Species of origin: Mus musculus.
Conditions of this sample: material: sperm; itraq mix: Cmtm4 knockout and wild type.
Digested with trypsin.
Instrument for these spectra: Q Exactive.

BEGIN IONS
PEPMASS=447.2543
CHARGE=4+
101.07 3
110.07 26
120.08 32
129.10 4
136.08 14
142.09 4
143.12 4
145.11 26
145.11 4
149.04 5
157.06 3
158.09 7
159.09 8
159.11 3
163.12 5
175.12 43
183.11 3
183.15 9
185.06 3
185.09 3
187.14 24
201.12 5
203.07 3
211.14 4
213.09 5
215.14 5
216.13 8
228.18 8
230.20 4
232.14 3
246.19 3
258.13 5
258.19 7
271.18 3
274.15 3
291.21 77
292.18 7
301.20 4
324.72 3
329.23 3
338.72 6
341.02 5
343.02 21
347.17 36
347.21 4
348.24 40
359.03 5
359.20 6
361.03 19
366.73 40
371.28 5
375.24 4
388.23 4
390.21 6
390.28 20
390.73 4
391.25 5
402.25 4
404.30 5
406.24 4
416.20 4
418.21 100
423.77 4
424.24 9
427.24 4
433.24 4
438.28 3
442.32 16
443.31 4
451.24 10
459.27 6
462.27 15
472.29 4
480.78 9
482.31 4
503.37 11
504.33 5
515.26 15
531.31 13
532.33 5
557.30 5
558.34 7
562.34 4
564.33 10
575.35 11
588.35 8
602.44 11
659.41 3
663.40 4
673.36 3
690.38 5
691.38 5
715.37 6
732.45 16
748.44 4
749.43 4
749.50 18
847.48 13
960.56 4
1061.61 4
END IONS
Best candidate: [iTRAQ4plex]-SDAPPLTLDGIK[iTRAQ4plex]DR
Probability correct: 0.99
Modified residues: an iTRAQ 4-plex tag on the N-terminus and an iTRAQ 4-plex tag on K12
Monoisotopic mass: 1784.9876 Da
Precursor mass error: +0.3 ppm
Share of listed intensity explained: 35%
Backbone bonds with an ion: 10 of 13
Observed mass: 1784.988 Da
Termini: one end was not made by the enzyme
Order not shown by the fragments: P5-L6, G10-I11, K12-D13
Peaks accounted for:
whole tag 145.11
y1-NH3+ 158.09
y1+ 175.12
b1+ 232.14
b2+ 347.17
y5++ 366.73
a3+ 390.21
b3+ 418.21
y6++ 424.24
GIK[iTRAQ4plex] internal 443.31
y7++ 480.78
b4+ 515.26
y8++ 531.31
DGIK[iTRAQ4plex] internal 558.34
y3+ 562.34
y5+ 732.45
y6+ 847.48
y7+ 960.56
y8+ 1061.61